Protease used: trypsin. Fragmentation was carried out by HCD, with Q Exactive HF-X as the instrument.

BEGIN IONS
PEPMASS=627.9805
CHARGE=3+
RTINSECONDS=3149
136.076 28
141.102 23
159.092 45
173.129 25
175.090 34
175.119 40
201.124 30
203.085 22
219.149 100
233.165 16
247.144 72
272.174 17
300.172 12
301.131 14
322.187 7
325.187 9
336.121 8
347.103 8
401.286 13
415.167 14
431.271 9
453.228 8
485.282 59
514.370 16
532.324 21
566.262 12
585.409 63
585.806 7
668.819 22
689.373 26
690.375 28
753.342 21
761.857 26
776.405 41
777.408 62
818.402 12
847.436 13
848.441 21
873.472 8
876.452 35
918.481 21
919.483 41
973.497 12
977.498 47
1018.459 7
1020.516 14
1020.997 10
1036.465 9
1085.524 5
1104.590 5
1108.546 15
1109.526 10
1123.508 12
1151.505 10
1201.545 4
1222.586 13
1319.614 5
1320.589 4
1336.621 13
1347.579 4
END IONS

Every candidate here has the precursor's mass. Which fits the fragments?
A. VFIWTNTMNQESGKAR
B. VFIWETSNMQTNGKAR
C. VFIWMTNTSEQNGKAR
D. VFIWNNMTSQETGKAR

Option D: VFIWNNMTSQETGKAR. Looking at matched b and y ions, we get 7 for A, 9 for B, 7 for C and 12 for D.

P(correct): 0.99
Labelled peaks:
imm(W)	159.092
y1	175.119
a2	219.149
b2	247.144
y4	431.271
y5	532.324
y12 2+	668.819
y13-NH3 2+	753.342
y13 2+	761.857
y14 2+	818.402
y8	876.452
y9	977.498
y10	1108.546
y11	1222.586
y12-NH3	1319.614
y12	1336.621